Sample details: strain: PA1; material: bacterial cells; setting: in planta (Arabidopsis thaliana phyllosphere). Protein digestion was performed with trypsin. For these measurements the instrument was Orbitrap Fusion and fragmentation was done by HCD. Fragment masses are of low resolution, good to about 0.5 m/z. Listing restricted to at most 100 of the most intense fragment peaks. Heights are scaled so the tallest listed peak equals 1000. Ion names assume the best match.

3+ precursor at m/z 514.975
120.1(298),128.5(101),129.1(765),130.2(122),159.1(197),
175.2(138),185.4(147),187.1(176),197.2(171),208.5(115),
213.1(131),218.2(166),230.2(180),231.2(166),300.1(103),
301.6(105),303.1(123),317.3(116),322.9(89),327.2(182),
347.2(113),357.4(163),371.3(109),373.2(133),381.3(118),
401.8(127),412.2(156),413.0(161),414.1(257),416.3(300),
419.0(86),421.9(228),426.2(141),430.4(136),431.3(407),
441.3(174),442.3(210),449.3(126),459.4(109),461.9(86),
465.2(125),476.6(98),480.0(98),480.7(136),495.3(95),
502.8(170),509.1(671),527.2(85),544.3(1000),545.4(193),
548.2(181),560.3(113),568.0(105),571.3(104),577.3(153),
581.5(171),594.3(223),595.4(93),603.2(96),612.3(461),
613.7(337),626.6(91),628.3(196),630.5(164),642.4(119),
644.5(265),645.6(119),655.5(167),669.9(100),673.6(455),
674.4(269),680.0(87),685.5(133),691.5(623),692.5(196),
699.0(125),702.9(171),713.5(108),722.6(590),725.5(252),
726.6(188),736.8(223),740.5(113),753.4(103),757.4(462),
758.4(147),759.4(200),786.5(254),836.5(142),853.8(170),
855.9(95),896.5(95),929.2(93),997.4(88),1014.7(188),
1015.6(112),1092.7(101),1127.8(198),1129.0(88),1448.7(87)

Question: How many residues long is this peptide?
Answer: It contains 14 residues.

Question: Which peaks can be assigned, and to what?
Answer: 544.3 is y5; 129.1 is y1-H2O; 509.1 is prec-H2O(3+); 722.6 is y13(2+); 757.4 is b7; 673.6 is y6; 613.7 is b11(2+); 416.3 is b4; 644.5 is b6; 786.5 is y7; 1127.8 is y10; 159.1 is a2 or y3(2+); 628.3 is y11(2+); 545.4 is y5+i; 1014.7 is y9; 187.1 is b2; 218.2 is y2; 758.4 is b7+i; 430.4 is y4; 699.0 is b13(2+); 645.6 is b6+i; 317.3 is y3; 1015.6 is y9+i; 322.9 is b6(2+); 1129.0 is y10+i

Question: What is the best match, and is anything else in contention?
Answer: VSTKIDLLENLVAK [99%]

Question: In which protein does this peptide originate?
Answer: Phosphoglycerate kinase (pgk, A9W5A7), residues 200 to 213.

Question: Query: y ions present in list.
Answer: y2, y3, y4, y5, y6, y7, y9, y10, y11 and y13.

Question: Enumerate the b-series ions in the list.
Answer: b2, b4, b6, b7, b11 and b13.